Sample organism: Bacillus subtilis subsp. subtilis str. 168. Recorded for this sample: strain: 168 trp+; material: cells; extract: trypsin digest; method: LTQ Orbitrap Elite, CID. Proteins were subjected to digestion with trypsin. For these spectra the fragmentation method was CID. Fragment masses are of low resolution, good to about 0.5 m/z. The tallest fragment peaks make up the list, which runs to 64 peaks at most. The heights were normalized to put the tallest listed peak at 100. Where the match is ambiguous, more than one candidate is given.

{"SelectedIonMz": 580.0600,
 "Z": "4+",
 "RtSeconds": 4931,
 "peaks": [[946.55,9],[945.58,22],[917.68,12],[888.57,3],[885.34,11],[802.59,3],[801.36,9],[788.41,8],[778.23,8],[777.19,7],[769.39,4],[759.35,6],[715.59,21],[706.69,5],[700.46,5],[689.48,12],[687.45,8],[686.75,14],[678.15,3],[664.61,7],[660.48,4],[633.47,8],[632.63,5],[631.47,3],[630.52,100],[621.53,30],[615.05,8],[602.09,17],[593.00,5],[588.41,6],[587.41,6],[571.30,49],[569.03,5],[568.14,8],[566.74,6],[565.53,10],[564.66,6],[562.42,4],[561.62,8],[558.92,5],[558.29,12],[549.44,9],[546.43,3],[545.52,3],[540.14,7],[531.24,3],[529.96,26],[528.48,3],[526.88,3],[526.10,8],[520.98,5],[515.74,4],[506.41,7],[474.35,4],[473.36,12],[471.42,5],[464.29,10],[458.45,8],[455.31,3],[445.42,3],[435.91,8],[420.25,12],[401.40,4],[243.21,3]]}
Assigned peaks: y4 (420.25), y10^2+ (545.52), y11^2+ (602.09), y12^2+ (630.52), y13^3+ (458.45), y14^2+ (715.59), b4 (571.30), b5 (700.46), b6 (801.36), b7 (888.57), b8 (945.58), b8^2+ (473.36), b9^2+ (529.96), b10^2+ (558.29), b11^2+ (615.05), b16^2+ (885.34), b17^3+ (633.47), y5-H2O (531.24), y12-H2O^2+ (621.53), y5 or b10-H2O^2+ (549.44), b8 iso1 (946.55)
Best hit: (cam)-IRFPETSGIGIKPVSEEGTSR
Estimated confidence: 0.65